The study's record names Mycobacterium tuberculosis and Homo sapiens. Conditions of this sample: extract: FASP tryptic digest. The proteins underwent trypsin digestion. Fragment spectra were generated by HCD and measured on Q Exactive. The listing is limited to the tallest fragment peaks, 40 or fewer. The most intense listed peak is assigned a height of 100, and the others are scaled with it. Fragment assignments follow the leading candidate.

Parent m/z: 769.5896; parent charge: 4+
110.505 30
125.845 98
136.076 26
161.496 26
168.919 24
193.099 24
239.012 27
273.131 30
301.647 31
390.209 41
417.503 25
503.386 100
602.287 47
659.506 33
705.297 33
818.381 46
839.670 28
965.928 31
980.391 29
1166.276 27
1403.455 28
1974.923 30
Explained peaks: {"y3+": 390.209, "y5+": 602.287, "y5++": 301.647, "y6+": 705.297, "y7+": 818.381, "immonium Y": 136.076}
Peptide: ESTVFEDLSDEAERDEYELLCPDNTR
Posterior probability: 60%
Observed mass: 3074.329 Da